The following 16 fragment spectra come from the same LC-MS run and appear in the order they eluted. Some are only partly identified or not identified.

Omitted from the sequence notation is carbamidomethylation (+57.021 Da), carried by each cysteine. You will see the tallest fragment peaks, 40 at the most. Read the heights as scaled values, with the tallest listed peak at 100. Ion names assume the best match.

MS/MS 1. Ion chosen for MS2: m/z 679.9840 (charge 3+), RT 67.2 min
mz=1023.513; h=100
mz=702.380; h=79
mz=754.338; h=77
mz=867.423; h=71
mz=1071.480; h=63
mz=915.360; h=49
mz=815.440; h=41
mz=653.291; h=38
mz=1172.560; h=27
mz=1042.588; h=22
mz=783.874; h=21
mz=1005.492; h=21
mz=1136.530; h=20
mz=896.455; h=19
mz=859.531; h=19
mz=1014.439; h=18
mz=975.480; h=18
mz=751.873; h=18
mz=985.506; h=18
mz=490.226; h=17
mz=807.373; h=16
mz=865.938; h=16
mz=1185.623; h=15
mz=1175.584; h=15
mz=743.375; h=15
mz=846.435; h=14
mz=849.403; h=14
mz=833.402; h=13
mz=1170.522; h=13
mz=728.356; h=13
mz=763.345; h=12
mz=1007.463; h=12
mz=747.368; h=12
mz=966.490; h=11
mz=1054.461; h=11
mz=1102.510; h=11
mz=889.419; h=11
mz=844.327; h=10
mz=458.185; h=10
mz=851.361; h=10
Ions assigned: y4 at 490.226, y5 +Y at 653.291, y6 +T at 754.338, y7 +L at 867.423, y8 +V at 966.490, y9 +G at 1023.513, b7 at 844.327, b8 +A at 915.360, b8(2+) at 458.185, b9 +V at 1014.439, b11 +GV at 1170.522, b8-CH4SO at 851.361
Match: TSM[+15.9949]HQENAVGVLTYGEER with an M+1 precursor (prob. 0.90)
Protein match: 26S proteasome non-ATPase regulatory subunit 4,putative (BN1205_064440, B9PM09); Residues the ladder does not order: T1-N7, G15-R18

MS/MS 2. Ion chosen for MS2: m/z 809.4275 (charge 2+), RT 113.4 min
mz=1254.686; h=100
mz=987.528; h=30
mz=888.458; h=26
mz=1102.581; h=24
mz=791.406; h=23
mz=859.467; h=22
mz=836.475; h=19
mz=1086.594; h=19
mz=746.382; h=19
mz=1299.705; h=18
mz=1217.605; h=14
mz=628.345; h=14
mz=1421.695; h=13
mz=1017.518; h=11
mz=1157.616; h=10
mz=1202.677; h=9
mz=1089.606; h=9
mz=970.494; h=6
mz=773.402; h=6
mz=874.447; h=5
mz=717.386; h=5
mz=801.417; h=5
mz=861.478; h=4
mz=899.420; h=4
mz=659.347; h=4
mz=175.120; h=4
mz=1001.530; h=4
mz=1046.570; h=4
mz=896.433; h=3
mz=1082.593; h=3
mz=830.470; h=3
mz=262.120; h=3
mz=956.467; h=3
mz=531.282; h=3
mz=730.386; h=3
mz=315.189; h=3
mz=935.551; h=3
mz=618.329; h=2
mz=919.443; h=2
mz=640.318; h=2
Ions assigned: y1 +R at 175.120, y6 at 659.347, y7 +S at 746.382, y8 +L at 859.467, y9 +Q at 987.528, y10 +V at 1086.594, y12 +PA at 1254.686, b2 +NF at 262.120, y9-NH3 at 970.494
Match: NFTPAVQLSANDAIR with an M+1 precursor (prob. 0.99)
Protein match: Trafficking protein particle complex subunit (BN1205_014850, A0A0F7UNC0); Residues the ladder does not order: N1-F2, P4-A5, A10-I14

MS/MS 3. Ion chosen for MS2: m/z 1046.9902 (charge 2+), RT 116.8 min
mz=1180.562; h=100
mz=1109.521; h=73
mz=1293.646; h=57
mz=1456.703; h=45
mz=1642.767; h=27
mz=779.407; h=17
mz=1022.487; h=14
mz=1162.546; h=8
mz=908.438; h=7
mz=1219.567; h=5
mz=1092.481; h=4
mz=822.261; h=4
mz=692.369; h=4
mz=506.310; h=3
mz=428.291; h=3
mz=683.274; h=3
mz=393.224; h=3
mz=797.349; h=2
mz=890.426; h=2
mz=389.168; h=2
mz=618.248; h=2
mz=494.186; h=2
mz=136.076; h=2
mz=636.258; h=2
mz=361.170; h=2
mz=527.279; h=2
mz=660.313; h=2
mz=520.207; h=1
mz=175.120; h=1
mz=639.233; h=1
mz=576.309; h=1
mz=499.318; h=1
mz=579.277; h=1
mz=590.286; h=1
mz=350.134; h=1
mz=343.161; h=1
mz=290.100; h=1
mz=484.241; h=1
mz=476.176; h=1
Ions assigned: y1 +R at 175.120, y3 +FA at 393.224, y4 +I at 506.310, y6 +GE at 692.369, y7 +S at 779.407, y8 +E at 908.438, y9 +N at 1022.487, y10 +S at 1109.521, y11 +A at 1180.562, y12 +L at 1293.646, y13 +Y at 1456.703, y15 +GE at 1642.767, b7 at 636.258, y8-H2O at 890.426, y10-NH3 at 1092.481, y11-H2O at 1162.546, b7-H2O at 618.248, internal-GEY at 350.134, imm. Y at 136.076
Match: AAYGSGEYLASNESGEIFAR with an M+1 precursor (prob. 0.99)
Residues the ladder does not order: A1-S5, G6-E7, G15-E16, F18-A19

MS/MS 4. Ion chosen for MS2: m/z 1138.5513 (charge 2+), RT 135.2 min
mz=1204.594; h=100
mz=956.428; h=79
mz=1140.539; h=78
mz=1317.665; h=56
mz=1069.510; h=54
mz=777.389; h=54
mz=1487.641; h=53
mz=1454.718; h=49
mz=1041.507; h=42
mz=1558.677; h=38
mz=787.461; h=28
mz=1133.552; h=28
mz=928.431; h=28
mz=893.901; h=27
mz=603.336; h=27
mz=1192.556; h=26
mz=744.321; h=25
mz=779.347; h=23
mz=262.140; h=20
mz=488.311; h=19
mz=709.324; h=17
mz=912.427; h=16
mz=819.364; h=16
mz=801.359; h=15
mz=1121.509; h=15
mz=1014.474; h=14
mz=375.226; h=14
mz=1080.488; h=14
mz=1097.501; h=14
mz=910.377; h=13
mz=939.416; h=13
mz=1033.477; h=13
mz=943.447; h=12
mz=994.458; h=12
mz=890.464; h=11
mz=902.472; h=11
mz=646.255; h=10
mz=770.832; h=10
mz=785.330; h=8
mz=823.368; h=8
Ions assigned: y2 +DK at 262.140, y3 +I at 375.226, y4 +L at 488.311, y5 +D at 603.336, y7 +AI at 787.461, y8 +D at 902.472, y10 +CA at 1133.552, y11 +A at 1204.594, y12 +L at 1317.665, y13 +H at 1454.718, b7 at 819.364, b8 +H at 956.428, b9 +L at 1069.510, b10 +A at 1140.539, b14(2+) at 779.347, b7-H2O at 801.359, b14-NH3(2+) at 770.832, a8 at 928.431, a9 at 1041.507
Match: FVNSENQHLACADAIDLIDK with an M+3 precursor (prob. 0.99)
Protein match: non-specific serine/threonine protein kinase (BN1205_049920, B9QP11); Residues the ladder does not order: F1-Q7, C11-A12, D19-K20

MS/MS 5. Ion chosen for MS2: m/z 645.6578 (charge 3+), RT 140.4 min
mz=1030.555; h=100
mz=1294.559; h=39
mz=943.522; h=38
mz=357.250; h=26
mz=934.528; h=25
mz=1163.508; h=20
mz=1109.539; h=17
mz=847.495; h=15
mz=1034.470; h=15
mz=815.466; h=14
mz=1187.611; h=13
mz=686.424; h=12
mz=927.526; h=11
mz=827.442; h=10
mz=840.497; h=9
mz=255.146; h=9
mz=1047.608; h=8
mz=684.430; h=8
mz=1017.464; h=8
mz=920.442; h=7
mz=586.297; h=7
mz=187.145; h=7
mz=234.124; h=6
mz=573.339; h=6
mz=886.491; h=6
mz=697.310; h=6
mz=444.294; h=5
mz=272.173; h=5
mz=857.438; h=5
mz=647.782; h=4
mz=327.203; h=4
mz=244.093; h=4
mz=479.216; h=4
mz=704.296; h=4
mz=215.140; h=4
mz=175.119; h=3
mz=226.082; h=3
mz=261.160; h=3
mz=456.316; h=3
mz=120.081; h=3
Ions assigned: y7 at 920.442, y8 +N at 1034.470, y9 +E at 1163.508, y10 +M at 1294.559, y10(2+) at 647.782, y11(2+) +V at 697.310, b2 +TL at 215.140, a2 at 187.145, internal-LVN at 327.203
Match: TLVNLVMENEENNMRK with an M+1 precursor (prob. 0.90)
Residues the ladder does not order: T1-L2, V3-L5, E10-K16

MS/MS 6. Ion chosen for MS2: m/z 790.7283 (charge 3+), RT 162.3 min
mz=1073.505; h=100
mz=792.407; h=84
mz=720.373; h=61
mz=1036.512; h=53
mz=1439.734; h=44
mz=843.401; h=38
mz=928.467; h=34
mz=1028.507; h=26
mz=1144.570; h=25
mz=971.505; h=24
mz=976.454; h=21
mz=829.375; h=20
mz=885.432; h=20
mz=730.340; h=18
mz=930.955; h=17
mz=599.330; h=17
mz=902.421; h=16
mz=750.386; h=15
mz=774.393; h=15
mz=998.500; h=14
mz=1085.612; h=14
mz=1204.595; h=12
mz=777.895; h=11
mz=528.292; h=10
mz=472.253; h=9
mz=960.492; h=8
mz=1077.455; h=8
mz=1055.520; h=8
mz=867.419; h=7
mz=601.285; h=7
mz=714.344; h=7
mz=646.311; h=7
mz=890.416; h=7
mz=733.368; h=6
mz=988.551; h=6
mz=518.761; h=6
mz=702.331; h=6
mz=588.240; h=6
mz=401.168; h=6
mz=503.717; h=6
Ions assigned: y4 at 472.253, y6 +EE at 730.340, y8 +KI at 971.505, y12 at 1439.734, y12(2+) at 720.373, y13(2+) +D at 777.895, y16(2+) +STL at 928.467, b4 at 401.168, b6 +IS at 601.285, b7 +T at 702.331
Match: ADVDISTLDPEELKIEEPAER with an M+1 precursor (prob. 0.90)
Residues the ladder does not order: A1-D4, P10-L13, K14-I15, P18-R21

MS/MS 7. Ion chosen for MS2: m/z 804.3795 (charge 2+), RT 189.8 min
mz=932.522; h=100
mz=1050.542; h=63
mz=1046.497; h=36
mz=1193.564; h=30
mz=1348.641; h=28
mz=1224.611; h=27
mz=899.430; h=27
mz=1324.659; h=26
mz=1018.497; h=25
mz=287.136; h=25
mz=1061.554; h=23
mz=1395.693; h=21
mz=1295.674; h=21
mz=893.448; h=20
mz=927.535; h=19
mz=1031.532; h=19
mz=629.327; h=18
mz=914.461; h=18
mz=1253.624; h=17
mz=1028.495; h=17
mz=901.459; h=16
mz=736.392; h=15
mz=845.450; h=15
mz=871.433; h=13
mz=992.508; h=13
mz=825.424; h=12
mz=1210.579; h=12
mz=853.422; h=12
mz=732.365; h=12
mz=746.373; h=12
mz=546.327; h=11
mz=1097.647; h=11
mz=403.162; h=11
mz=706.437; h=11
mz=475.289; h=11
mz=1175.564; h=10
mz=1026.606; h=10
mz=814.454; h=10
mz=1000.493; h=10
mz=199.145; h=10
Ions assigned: y3 +PGN at 287.136, b7 at 899.430, b8 +F at 1046.497, b9 +F at 1193.564, b3-H2O at 403.162, b5-H2O at 629.327, b8-H2O at 1028.495, b9-H2O at 1175.564, a7 at 871.433, a8 at 1018.497
Match: EYQIIDHFFQPGN (prob. 0.60) or another sequence or form (prob. 0.40)

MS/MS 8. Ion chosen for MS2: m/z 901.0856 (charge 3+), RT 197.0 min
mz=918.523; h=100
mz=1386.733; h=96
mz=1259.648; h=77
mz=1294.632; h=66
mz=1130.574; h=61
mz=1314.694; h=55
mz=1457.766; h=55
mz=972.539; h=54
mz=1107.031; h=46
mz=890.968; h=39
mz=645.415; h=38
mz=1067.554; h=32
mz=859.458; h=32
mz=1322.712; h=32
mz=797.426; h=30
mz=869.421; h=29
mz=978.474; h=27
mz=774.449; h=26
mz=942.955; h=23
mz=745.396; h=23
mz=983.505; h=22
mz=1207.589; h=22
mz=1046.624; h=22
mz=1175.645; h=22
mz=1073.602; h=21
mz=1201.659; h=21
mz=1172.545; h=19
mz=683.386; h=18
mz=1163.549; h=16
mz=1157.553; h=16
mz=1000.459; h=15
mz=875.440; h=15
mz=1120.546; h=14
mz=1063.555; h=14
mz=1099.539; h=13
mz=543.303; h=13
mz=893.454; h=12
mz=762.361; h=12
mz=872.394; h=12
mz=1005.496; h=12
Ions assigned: y5 at 645.415, y6 +E at 774.449, y14(2+) at 869.421, y15(2+) +F at 942.955, y16(2+) +A at 978.474, y19(2+) +GAE at 1107.031
Match: DGNAEGAEAFDSFENNKEEPLFLR with an M+2 precursor (prob. 0.85) or another sequence or form (prob. 0.15)
Protein match: E3 ubiquitin-protein ligase listerin (BN1205_081430, B9QEV3); Residues the ladder does not order: D1-E5, G6-E8, D11-E18, P20-R24

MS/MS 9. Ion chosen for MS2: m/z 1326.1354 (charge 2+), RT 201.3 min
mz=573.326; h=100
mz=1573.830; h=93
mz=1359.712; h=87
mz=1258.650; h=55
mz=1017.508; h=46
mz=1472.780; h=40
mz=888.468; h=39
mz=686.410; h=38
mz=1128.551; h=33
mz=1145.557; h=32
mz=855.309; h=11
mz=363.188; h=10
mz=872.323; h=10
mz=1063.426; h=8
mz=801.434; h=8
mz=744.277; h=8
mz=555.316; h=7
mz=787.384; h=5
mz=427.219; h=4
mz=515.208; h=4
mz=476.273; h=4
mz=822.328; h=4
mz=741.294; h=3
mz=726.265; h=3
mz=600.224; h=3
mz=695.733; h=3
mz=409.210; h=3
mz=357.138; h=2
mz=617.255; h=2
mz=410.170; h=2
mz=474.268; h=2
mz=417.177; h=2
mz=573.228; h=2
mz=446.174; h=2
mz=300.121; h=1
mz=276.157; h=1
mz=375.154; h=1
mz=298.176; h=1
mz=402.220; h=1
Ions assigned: y2 +EK at 276.157, y3 +S at 363.188, y4 +L at 476.273, y5 +P at 573.326, y6 +L at 686.410, y7 +D at 801.434, y8 +S at 888.468, y9 +E at 1017.508, y10 +Q at 1145.557, y11 +L at 1258.650, y12 +T at 1359.712, y13 +L at 1472.780, y14 +T at 1573.830, b4 at 375.154, y5-H2O at 555.316, y10-NH3 at 1128.551, b4-H2O at 357.138, b6-H2O at 515.208, b8-NH3 at 744.277, b9-H2O at 872.323, internal-PLS at 298.176, internal-EWT at 417.177, internal-PLSE at 427.219
Match: GSETASNNEWTLTLQESDLPLSEK with an M+2 precursor (prob. 0.90)
Protein match: SAG-related sequence SRS15C (TGRH88_006880, A0A7J6KD60); Residues the ladder does not order: G1-T4, A5-W10, E23-K24

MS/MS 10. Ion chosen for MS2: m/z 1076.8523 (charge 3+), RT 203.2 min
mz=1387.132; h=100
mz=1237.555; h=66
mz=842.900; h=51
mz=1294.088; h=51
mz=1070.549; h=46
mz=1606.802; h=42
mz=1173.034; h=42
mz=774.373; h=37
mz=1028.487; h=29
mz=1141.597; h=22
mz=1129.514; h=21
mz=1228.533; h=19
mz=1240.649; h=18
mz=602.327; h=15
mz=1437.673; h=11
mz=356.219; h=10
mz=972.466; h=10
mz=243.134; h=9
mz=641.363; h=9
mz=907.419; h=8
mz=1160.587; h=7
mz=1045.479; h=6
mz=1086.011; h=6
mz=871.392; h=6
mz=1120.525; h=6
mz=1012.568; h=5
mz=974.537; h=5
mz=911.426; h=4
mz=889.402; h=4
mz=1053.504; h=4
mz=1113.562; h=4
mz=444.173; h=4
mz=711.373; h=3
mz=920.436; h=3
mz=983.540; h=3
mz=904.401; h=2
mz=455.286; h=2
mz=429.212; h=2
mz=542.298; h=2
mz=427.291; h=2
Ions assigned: y6 at 602.327, y8 +GD at 774.373, y9 +N[+0.9840] at 889.402, y17(2+) at 842.900, y18(2+) +E at 907.419, y20(2+) +LE at 1028.487, y21(2+) +D at 1086.011, y22(2+) +S at 1129.514, y23(2+) +S at 1173.034, y24(2+) +E at 1237.555, y25(2+) +I at 1294.088, y26(2+) +W at 1387.132, b2 +LE at 243.134, b3 +L at 356.219, b4 +V at 455.286, b5 +W at 641.363, y9-H2O at 871.392, y24-H2O(2+) at 1228.533, a4 at 427.291, internal-WIE at 429.212
Match: LELVWIESSDLEEPPRESAASN[+0.9840]GDSATPAR with an M+1 precursor (prob. 0.80) or another sequence or form (prob. 0.20)

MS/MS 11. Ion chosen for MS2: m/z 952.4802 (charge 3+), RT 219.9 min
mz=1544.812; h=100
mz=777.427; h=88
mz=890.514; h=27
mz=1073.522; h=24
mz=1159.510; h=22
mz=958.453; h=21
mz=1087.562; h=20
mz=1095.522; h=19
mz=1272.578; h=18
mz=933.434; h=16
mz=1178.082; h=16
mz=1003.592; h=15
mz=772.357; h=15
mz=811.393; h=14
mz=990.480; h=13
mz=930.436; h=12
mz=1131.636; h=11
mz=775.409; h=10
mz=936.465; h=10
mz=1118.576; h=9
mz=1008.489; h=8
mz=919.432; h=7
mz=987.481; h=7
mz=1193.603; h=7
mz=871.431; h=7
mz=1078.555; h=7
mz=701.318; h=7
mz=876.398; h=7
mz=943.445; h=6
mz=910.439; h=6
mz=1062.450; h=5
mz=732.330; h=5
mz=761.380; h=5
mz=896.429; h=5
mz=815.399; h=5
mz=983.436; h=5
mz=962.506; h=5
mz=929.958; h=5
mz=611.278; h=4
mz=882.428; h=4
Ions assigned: y7 at 777.427, y8 +L at 890.514, y9 +L at 1003.592, y11 +GA at 1131.636, y16 at 1544.812, y24(2+) at 1178.082, b9-H2O at 910.439
Match: ESSPVSLDLSSHAPGGSDGALLPYLSAAR with an M+1 precursor (prob. 0.60) or another sequence or form (prob. 0.40)

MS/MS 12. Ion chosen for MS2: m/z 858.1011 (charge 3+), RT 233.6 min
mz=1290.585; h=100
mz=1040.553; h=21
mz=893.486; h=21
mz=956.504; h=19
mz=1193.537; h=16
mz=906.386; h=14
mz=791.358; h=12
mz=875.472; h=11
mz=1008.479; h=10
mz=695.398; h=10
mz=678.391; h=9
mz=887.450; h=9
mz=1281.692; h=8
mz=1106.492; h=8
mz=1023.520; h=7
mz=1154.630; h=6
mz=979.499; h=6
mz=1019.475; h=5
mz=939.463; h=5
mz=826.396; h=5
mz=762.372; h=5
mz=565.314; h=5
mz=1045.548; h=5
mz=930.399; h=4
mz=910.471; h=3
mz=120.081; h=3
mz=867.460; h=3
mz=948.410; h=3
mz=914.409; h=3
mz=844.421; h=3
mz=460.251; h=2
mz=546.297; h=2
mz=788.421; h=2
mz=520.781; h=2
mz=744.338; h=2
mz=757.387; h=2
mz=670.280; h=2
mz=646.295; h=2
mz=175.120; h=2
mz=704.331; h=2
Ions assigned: y1 +R at 175.120, y4 +EGV at 460.251, y6 +ED at 704.331, y7 +S at 791.358, y8 +D at 906.386, y9 +L at 1019.475, y10 +S at 1106.492, y11 +S at 1193.537, y12 +P at 1290.585, b5 at 565.314, b6 +L at 678.391, b8 +SQ at 893.486, b9 +F at 1040.553, b9(2+) at 520.781, b11 +LQ at 1281.692, b8-H2O at 875.472, b9-NH3 at 1023.520, imm. F at 120.081
Match: HQVSLLSQFLQPSSLDSEDEGVR with an M+1 precursor (prob. 0.99)
Residues the ladder does not order: H1-L5, S7-Q8, L10-Q11, E18-D19, E20-V22

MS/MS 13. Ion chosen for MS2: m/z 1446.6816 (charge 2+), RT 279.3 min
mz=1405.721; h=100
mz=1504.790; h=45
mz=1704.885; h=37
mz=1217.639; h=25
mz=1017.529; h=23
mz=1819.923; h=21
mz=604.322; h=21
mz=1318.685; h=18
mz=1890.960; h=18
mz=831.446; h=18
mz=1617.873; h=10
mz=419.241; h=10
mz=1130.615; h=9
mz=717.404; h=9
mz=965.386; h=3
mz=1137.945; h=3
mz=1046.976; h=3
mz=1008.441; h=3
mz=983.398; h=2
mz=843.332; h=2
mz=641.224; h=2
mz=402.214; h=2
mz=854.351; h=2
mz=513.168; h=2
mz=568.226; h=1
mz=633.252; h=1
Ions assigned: y3 +PFR at 419.241, y5 +GQ at 604.322, y6 +I at 717.404, y7 +N at 831.446, y8 +W at 1017.529, y9 +L at 1130.615, y10 +S at 1217.639, y11 +T at 1318.685, y12 +S at 1405.721, y13 +V at 1504.790, y14 +L at 1617.873, y15 +S at 1704.885, y16 +D at 1819.923, y17 +A at 1890.960, b5 at 568.226, b7 +M[+15.9949]Q at 843.332, y3-NH3 at 402.214, internal-SDYM[+15.9949] at 513.168
Match: TTSDYM[+15.9949]QSAADSLVSTSLWNIGQPFR with an M+1 precursor (prob. 0.98)
Residues the ladder does not order: T1-Y5, M6-Q7, S8-A9, G22-Q23, P24-R26

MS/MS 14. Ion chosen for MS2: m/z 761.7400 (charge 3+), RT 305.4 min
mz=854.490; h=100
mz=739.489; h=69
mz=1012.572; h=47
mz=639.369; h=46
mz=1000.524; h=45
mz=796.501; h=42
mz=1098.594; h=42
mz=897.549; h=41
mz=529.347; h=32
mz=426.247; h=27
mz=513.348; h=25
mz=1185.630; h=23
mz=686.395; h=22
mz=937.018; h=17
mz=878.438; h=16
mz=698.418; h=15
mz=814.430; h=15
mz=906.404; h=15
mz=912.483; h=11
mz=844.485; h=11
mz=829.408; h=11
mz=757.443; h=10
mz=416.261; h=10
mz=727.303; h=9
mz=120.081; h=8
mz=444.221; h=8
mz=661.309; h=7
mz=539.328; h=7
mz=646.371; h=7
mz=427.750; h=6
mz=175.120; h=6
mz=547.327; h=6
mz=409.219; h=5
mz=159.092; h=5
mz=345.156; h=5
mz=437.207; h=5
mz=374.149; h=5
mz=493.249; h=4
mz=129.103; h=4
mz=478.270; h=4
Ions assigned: y1 +R at 175.120, y4 +PPG at 426.247, y5 +L at 539.328, y6 +F at 686.395, y7 +A at 757.443, y8 +P at 854.490, y8(2+) at 427.750, y10 +PF at 1098.594, y11 +S at 1185.630, b8 at 814.430, b9 +W at 1000.524, y4-NH3 at 409.219, imm. F at 120.081, imm. W at 159.092
Match: EKGDSLLAWPSPFPAFLPPGR with an M+1 precursor (prob. 0.99)
Protein match: Uncharacterized protein (BN1205_070140, A0A125YG06); Residues the ladder does not order: E1-A8, P12-F13, P18-G20

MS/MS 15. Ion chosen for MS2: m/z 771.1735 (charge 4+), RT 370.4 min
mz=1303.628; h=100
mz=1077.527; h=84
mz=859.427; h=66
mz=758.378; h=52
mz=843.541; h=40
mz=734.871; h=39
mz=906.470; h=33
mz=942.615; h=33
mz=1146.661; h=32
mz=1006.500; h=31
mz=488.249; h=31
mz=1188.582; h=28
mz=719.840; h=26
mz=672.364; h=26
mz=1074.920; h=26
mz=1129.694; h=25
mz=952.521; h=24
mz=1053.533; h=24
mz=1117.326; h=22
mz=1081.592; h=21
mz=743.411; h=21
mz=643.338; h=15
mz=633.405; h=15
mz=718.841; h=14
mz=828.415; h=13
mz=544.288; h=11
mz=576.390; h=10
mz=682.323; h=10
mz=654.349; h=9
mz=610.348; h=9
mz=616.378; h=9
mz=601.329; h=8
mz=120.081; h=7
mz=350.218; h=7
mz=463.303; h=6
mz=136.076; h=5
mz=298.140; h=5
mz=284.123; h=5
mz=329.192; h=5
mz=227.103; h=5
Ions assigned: y3 +GPR at 329.192, y5 +SQ at 544.288, y7 +DV at 758.378, y8 +T at 859.427, y9 +F at 1006.500, y10 +A at 1077.527, y12 +PE at 1303.628, b3 +VIH at 350.218, b4 +I at 463.303, b5 +L at 576.390, b6 +G at 633.405, b8 +PL at 843.541, b9 +V at 942.615, y11-H2O at 1188.582, internal-PE at 227.103, internal-PEA at 298.140, imm. F at 120.081
Match: VIHILGPLVAETLVSSFPEAFTDVSQGPR with an M+2 precursor (prob. 0.90)
Protein match: Putative transmembrane protein (BN1205_096980, B6K8Y3); Residues the ladder does not order: V1-H3, P7-L8, A10-F17, P18-E19, D23-V24, S25-Q26, G27-R29

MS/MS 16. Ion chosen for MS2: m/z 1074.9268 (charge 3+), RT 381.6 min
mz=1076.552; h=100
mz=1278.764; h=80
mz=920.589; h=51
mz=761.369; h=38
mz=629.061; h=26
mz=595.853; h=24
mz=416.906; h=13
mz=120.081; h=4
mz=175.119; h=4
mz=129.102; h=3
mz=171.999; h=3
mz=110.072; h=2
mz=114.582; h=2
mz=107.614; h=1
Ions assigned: y1 +R at 175.119, y6 at 761.369, y9 +AML at 1076.552, b8 at 920.589, b12 at 1278.764, b2-NH3(2+) at 120.081, b11-NH3(2+) at 595.853
Match: RVLPVELIGTEALQSPTLLN[+0.9840]AMLEQIESR with an M+1 precursor (prob. 0.40) or RVLPVELIGTEALQSPTLLNAMLEQIESR with an M+2 precursor (prob. 0.20) or another sequence or form (prob. 0.40)
Either deamidation, or the instrument picked a heavier isotope.

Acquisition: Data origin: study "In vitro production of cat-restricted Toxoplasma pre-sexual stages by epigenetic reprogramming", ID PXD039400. Species in the dataset: Homo sapiens and Toxoplasma gondii RH. Infected human fibroblasts were lysed in cell lysis buffer. Proteins were stacked on a NuPAGE gel and digested in-gel with trypsin. NanoLC-MS/MS used a 200 cm µPAC column, a 360-min gradient and a Q Exactive HF. Recorded for this sample: strain: RH AP2XII-1 mAID / AP2XI-2 mAID; material: infected human foreskin fibroblast cells; genotype: AP2XII-1 and AP2XI-2 conditional double knockdown (auxin-inducible degron); treatment: indole-3-acetic acid (AP2 depletion); time: 48 h; medium: DMEM with 10% fetal bovine serum. Proteins were cut into peptides with trypsin. Data acquired on Q Exactive HF.